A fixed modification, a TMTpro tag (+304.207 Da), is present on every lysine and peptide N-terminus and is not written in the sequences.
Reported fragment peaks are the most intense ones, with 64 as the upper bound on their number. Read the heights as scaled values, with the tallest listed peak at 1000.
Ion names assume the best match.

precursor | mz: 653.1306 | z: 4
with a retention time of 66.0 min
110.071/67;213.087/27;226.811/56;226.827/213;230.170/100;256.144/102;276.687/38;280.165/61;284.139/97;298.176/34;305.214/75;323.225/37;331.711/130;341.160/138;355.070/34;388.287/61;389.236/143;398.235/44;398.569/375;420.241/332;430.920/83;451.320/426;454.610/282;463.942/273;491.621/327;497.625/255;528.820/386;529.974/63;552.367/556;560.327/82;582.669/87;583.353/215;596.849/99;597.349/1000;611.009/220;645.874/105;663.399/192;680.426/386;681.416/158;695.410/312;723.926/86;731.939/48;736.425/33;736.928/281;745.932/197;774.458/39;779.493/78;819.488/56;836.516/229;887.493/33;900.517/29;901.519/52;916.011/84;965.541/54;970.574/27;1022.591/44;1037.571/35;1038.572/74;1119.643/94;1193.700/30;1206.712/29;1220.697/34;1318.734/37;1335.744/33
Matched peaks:
451.320  y1
552.367  y2
276.687  y2^2
680.426  y3
779.493  y4
836.516  y5
1022.591  y6
1119.643  y7
560.327  y7^2
1220.697  y8
420.241  b1
528.820  b4^2
1193.700  b5
597.349  b5^2
398.569  b5^3
645.874  b6^2
430.920  b6^3
695.410  b7^2
463.942  b7^3
745.932  b8^2
497.625  b8^3
529.974  b9^3
887.493  b10^2
916.011  b11^2
611.009  b11^3
965.541  b12^2
663.399  y3-NH3
331.711  y3-H2O^2
819.488  y5-NH3
736.928  b8-H2O^2
256.144  int. PW-CO
280.165  int. PVT-H2O
284.139  int. PW
298.176  int. PVT
341.160  int. PWG
774.458  int. FGKH
110.071  Imm-H
305.214  whole tag
Putative peptide: N[+0.9840]FGKHPVTPWGVQTK
Assignment confidence: 0.99
Mods: deamidation on N1; Chemical formula: C103[13C]21H192N24[15N]6O30; Cleavages seen: 12 of 14; Precursor neutral mass: 2608.493 Da

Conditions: Peptides were produced with trypsin as the protease. MS used: Orbitrap Fusion Lumos.